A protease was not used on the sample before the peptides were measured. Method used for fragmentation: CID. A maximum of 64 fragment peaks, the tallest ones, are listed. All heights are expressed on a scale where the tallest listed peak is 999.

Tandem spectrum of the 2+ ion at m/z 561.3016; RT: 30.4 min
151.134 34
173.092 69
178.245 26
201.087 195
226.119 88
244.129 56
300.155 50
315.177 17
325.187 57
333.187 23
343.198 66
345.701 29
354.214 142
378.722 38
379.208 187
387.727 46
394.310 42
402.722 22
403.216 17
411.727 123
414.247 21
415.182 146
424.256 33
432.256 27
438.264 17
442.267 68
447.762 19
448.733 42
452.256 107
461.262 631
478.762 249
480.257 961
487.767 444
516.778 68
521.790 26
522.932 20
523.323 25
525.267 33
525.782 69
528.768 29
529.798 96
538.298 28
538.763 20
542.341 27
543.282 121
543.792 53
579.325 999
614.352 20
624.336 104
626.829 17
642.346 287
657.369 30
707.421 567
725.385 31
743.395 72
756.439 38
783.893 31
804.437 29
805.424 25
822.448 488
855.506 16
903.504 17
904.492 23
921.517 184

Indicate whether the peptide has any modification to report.
No, none.

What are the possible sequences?
AEVDKVTGRF
Conf.: firm

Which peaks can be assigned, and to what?
579.325: y5+; 480.257: y4+; 461.262: y8++; 707.421: y6+; 822.448: y7+; 642.346: b6+; 478.762: b9++; 201.087: b2+; 379.208: y3+; 921.517: y8+; 415.182: b4+; 354.214: y6++; 411.727: y7++; 543.282: b5+; 452.256: y8-H2O++; 624.336: b6-H2O+; 743.395: b7+; 525.782: y9++; 173.092: a2+; 442.267: internal-VDKV; 516.778: y9-H2O++; 343.198: internal-VDK; 244.129: internal-DK; 300.155: b3+; 525.267: b5-H2O+; 725.385: b7-H2O+; 804.437: y7-H2O+; 345.701: y6-NH3++; 805.424: y7-NH3+; 904.492: y8-NH3+; 402.722: y7-H2O++; 414.247: internal-VTGR; 614.352: a6+; 403.216: y7-NH3++; 315.177: internal-TGR; 903.504: y8-H2O+

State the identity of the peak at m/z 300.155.
That's b3+ at m/z 300.155, in other words the first 3 residues (AEV), charge 1+.

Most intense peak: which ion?
The peak at m/z 579.325 is assigned to y5+, which represents the last 5 residues (VTGRF), charge 1+.